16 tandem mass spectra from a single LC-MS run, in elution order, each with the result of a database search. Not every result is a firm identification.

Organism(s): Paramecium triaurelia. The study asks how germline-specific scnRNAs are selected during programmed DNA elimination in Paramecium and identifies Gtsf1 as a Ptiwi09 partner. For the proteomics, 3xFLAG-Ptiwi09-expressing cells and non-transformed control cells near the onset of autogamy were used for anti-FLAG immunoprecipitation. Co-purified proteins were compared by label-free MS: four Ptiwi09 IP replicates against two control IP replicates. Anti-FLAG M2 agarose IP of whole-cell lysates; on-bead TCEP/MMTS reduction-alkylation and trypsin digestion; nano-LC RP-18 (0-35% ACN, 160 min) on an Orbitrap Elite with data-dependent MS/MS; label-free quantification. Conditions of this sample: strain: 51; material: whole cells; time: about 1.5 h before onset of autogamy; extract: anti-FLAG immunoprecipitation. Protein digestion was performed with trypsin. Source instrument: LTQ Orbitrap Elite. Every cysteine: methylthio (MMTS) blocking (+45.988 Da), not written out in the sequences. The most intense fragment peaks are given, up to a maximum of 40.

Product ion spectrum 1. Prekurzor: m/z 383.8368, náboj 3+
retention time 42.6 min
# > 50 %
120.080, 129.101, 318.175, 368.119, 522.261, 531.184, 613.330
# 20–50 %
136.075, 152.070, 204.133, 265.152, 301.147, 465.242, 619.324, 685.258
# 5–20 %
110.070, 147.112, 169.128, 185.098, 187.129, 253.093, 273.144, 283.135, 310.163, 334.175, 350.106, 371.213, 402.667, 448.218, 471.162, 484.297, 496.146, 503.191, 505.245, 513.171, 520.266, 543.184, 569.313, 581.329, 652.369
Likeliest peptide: unassigned

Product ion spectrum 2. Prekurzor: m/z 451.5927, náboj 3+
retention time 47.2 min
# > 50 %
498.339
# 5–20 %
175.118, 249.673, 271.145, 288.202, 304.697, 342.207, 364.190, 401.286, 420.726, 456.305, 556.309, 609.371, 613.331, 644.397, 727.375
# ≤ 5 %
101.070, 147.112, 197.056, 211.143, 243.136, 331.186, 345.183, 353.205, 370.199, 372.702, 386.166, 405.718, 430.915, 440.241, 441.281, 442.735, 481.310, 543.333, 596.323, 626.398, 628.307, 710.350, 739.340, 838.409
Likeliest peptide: VK(+114.04)VDGNQPLIR
Posterior probability: 0.50
Assignments: y4 498.34; y3 401.29; y4++ 249.67; b6++ 364.19; b5 613.33; y5-NH3 609.37; y2 288.20; y1 175.12; b6 727.38; b4 556.31; immonium Q 101.07; b3 441.28; y4-NH3 481.31; VDGN internal 386.17; y5 626.40; b6-NH3 710.35; b7-NH3 838.41; PL internal 211.14

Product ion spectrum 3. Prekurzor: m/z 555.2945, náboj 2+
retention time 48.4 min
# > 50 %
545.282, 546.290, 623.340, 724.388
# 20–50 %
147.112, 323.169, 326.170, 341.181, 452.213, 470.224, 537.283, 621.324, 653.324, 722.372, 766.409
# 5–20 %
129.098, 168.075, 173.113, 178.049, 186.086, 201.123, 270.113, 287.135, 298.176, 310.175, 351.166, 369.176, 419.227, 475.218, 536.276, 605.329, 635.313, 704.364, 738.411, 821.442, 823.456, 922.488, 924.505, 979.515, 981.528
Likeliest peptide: QGTVTP(+15.99)SLYK
Posterior probability: 0.45
Assignments: p-H2O++ 546.29; y5 623.34; y6 724.39; b5-NH3 470.22; y1 147.11; b4-NH3 369.18; y8 924.51; y7 823.46; b2 186.09; y9 981.53; b3 287.14; y5-H2O 605.33; b2-H2O 168.08; TV internal 201.12; y2 310.18

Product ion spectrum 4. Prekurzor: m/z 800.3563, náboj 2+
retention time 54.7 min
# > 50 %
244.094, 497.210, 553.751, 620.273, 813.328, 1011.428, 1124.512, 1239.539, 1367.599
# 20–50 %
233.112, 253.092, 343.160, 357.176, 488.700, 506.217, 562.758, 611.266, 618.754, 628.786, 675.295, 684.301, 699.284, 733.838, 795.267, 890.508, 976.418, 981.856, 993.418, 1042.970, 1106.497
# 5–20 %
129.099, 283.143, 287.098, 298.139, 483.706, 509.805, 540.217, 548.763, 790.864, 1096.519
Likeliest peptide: unassigned

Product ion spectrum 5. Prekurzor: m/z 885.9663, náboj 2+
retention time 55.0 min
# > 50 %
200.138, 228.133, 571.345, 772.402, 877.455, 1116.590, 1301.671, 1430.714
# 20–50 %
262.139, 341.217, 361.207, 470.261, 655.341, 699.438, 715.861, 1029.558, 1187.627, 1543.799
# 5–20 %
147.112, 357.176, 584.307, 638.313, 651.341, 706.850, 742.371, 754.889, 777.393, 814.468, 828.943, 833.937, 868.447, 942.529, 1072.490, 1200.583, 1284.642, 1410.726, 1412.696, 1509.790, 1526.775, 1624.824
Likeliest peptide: no peptide assigned

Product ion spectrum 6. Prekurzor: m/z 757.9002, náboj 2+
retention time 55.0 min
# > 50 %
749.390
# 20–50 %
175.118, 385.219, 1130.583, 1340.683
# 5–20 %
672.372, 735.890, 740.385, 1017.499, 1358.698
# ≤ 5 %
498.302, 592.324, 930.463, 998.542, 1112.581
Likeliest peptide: RLDLSSPQTNLDR
Posterior probability: 0.99
Assignments: p-NH3++ 749.39; b3 385.22; b12 1340.68; y1 175.12; y10 1130.58; b6 672.37; y12 1358.70; y9 1017.50; b10 1112.58; b4 498.30; y8 930.46; b9 998.54

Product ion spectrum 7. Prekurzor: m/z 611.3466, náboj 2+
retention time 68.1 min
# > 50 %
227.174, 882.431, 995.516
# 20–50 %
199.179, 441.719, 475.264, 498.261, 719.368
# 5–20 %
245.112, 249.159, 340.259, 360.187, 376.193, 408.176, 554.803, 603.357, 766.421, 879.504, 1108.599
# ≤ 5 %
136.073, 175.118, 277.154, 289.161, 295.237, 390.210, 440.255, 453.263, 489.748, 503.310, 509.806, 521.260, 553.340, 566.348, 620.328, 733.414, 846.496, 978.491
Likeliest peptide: ILIYNPM(+15.99)LTK
Posterior probability: 0.40
Assignments: y7 882.43; y8 995.52; b2 227.17; a2 199.18; y6 719.37; y8++ 498.26; y7++ 441.72; b3 340.26; y9++ 554.80; IY-CO internal 249.16; y9 1108.60; y6++ 360.19; IY internal 277.15; immonium Y 136.07; y8-NH3 978.49; y8-NH3++ 489.75

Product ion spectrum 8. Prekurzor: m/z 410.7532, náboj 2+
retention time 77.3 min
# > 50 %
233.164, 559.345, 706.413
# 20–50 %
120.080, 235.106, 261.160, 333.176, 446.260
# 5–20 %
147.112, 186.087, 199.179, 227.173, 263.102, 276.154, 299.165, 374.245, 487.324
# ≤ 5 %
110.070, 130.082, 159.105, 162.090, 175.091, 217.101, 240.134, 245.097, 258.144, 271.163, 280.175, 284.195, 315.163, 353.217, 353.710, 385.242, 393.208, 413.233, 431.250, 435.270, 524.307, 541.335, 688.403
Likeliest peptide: LFLIGEK isolated at M+1
Posterior probability: 0.50
Other candidates: IFILGEK isolated at M+1 (prob. 0.50)
Leucine and isoleucine cannot be told apart here.
Assignments for the first candidate: y5 559.35; a2 233.16; y6 706.41; y3 333.18; y4 446.26; b2 261.16; immonium F 120.08; y1 147.11; LI-CO internal 199.18; b4 487.32; LI internal 227.17; y2 276.15; b3 374.25; y2-H2O 258.14; LIG internal 284.20; y3-H2O 315.16; y5-H2O 541.34; y6++ 353.71; y5++ 280.18; y6-H2O 688.40

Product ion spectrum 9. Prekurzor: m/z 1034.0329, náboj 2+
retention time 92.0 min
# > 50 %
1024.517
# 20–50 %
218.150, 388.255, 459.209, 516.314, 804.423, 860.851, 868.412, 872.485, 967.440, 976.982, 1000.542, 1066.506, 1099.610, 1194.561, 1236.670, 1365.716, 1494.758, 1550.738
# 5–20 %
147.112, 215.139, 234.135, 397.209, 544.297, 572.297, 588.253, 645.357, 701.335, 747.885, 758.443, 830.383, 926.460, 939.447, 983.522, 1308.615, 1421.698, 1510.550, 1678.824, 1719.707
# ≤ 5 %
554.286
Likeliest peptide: LTEDIEEHVQNLEQGLAK isolated at M+1
Posterior probability: 0.90
Assignments: p-H2O++ 1024.52; y11 1236.67; y9 1000.54; b8 967.44; y10 1099.61; b9 1066.51; b4 459.21; y12 1365.72; y13 1494.76; y14++ 804.42; b15++ 868.41; y4 388.26; b13 1550.74; y8 872.49; b10 1194.56; y17++ 976.98; y2 218.15; y5 516.31; y16++ 926.46; b12 1421.70; y6 645.36; y13++ 747.89; b11 1308.62; b6 701.34; b7 830.38; y9-NH3 983.52; a8 939.45; a5 544.30; y7 758.44; b5 572.30; y1 147.11; b2 215.14; b5-H2O 554.29

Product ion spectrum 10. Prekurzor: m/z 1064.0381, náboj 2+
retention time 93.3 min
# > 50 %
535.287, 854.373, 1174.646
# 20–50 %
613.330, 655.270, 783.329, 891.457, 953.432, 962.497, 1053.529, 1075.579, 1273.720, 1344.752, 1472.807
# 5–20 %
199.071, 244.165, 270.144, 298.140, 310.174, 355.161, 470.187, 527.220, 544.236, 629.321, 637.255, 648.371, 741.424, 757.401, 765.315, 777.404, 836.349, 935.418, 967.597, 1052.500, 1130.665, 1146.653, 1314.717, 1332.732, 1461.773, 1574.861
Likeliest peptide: (+26.02)-DGVGDGQQAVVLANELPQYK
Posterior probability: 0.75
Assignments: y4 535.29; b9 854.37; y10 1174.65; y9 1075.58; y8 962.50; y12 1344.75; y11 1273.72; b8 783.33; b10 953.43; y13 1472.81; y7 891.46; b7 655.27; b5 470.19; y5 648.37; b9-H2O 836.35; b3 298.14; b2 199.07; b11 1052.50; a3 270.14; b8-H2O 765.32; y2 310.17; b4 355.16; b10-H2O 935.42; y6 777.40; b7-H2O 637.26

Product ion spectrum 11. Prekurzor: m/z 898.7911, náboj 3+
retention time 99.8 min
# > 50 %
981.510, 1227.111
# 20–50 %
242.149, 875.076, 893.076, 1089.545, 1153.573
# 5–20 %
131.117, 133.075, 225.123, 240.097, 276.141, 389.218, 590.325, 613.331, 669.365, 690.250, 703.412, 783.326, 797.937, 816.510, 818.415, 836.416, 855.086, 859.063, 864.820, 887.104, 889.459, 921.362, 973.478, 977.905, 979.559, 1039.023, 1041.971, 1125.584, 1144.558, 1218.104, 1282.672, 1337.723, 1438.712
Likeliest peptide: IQFGATDPIDVVHQVTHPDNTYVK
Posterior probability: 0.90
Assignments: y22++ 1227.11; y17++ 981.51; b2 242.15; y21++ 1153.57; y19++ 1089.55; y18++ 1039.02; y7 836.42; y22-H2O++ 1218.10; b2-NH3 225.12; b3 389.22; y12 1438.71; y8 973.48

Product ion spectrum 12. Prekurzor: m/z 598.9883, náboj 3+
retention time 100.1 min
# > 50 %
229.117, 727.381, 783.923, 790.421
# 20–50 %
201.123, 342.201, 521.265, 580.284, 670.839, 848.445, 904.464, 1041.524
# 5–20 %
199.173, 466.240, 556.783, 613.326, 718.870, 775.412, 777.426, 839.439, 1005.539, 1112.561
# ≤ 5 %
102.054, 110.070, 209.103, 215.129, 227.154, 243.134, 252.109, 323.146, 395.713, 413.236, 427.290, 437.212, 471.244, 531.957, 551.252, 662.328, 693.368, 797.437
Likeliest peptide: IEVLDIAHNPLNGYAR
Posterior probability: 0.75
Assignments: EV internal 229.12; y13++ 727.38; y7 790.42; EV-CO internal 201.12; y12++ 670.84; y8 904.46; b3 342.20; y9++ 521.27; y9 1041.52; y5 580.28; y11++ 613.33; y10 1112.56; y10++ 556.78; y4 466.24; y13-NH3++ 718.87; b9 1005.54; HN internal 252.11; y12-NH3++ 662.33; immonium H 110.07; LDIA internal 413.24; b2 243.13; DIAH internal 437.21; AHN internal 323.15; y7++ 395.71; AH internal 209.10; y6 693.37; immonium E 102.05

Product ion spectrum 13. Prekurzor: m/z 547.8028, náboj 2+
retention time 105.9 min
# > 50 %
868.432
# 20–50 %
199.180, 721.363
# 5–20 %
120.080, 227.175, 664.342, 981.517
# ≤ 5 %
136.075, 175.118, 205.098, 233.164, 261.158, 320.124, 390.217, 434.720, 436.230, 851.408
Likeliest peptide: ILFGDLNFR
Posterior probability: 0.99
Assignments: y7 868.43; a2 199.18; y6 721.36; b2 227.18; y8 981.52; immonium F 120.08; y5 664.34; LF-CO internal 233.16; y7++ 434.72; y3 436.23; y7-NH3 851.41; FGD internal 320.12; y1 175.12; FG internal 205.10; LF internal 261.16

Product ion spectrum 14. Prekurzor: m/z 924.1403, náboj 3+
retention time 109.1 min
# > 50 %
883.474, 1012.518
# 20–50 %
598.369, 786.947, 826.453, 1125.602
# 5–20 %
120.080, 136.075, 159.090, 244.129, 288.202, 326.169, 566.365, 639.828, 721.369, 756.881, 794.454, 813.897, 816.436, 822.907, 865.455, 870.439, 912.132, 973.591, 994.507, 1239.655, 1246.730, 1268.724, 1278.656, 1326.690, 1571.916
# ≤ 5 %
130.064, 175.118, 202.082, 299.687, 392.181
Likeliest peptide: QDGGIIHLPTYTFSNLEGGGNPNVIR isolated at M+1
Posterior probability: 0.90
Assignments: y9 883.47; y10 1012.52; y5 598.37; y11 1125.60; y8 826.45; b15-H2O++ 813.90; b16-H2O++ 870.44; b12-H2O++ 639.83; y13 1326.69; b15++ 822.91; b14-H2O++ 756.88; y12 1239.66; b12-H2O 1278.66; b8-H2O 816.44; immonium Y 136.08; b7 721.37; immonium F 120.08; y10-H2O 994.51; y2 288.20; y1 175.12; SN internal 202.08; y5++ 299.69

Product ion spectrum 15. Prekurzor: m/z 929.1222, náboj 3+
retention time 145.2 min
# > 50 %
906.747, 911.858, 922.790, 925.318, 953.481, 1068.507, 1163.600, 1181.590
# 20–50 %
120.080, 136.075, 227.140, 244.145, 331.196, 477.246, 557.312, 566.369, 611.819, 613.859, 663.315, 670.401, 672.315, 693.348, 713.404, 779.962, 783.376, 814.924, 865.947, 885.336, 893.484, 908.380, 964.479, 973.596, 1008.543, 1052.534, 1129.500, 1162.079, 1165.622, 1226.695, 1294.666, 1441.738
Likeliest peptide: GFQQHDSSELITFLLDGLHEDLNR isolated at M+1
Posterior probability: 0.90
Assignments: p-H2O+++ 922.79; y9 1068.51; y10 1181.59; y8 953.48; y11 1294.67; b10 1129.50; y12 1441.74; y6 783.38; y8++ 477.25; b12++ 672.32; b12-H2O++ 663.32; immonium F 120.08

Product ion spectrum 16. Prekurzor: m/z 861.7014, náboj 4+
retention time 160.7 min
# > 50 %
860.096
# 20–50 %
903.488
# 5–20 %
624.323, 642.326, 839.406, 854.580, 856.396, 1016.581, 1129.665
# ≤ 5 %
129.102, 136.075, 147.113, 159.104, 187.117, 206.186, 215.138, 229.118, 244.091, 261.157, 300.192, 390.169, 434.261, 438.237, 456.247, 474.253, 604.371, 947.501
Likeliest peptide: SVISSWPYEPQQQAADQVLSVLLGNQGLSSIK isolated at M+1
Posterior probability: 0.85
Assignments: y9 903.49; y10 1016.58; y11 1129.67; b6-H2O 642.33; y6 604.37; y4 434.26; b3 300.19; b5-H2O 456.25; PYE internal 390.17; b5 474.25; y1-H2O 129.10; y1 147.11; immonium Y 136.08